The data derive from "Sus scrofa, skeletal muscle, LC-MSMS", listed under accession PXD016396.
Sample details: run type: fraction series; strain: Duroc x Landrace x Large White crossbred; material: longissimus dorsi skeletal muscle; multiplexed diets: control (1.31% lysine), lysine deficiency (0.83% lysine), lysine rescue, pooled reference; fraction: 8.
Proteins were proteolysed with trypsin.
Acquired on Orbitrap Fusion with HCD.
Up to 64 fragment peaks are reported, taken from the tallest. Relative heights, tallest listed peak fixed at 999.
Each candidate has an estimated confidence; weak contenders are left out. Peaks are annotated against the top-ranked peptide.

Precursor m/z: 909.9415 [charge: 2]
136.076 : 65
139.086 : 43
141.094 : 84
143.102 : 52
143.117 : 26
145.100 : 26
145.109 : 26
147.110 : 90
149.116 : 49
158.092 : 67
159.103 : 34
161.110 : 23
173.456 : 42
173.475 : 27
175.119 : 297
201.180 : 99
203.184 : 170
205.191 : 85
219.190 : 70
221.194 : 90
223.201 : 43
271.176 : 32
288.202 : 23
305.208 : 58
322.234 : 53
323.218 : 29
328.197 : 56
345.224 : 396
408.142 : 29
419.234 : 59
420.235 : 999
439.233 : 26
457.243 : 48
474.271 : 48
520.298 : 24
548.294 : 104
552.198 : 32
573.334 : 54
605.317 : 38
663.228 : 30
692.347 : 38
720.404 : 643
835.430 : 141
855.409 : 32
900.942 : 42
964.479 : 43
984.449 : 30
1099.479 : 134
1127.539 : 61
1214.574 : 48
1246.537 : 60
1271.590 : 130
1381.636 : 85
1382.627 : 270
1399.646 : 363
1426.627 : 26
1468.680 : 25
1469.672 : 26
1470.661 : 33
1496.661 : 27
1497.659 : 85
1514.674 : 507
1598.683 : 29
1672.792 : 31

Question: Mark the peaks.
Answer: 175.119 (y1) | 288.202 (y2) | 345.224 (y3) | 474.271 (y4) | 573.334 (y5) | 720.404 (y6) | 835.430 (y7) | 964.479 (y8) | 1127.539 (y9) | 1214.574 (y10) | 1271.590 (y11) | 1399.646 (y12) | 420.235 (b1) | 548.294 (b2) | 605.317 (b3) | 692.347 (b4) | 855.409 (b5) | 984.449 (b6) | 1099.479 (b7) | 1246.537 (b8) | 158.092 (y1-NH3) | 271.176 (y2-NH3) | 328.197 (y3-NH3) | 457.243 (y4-NH3) | 1381.636 (y12-H2O) | 1382.627 (y12-NH3) | 1514.674 (b11-NH3) | 520.298 (a2) | 900.942 (prec-H2O++) | 408.142 (internal-YED) | 136.076 (Imm-Y)

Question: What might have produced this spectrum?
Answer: (+304.21)-DQGSYEDFVEGLR
Probability correct: 99%

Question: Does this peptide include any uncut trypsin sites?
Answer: No, none.

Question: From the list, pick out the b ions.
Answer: b1, b2, b3, b4, b5, b6, b7 and b8.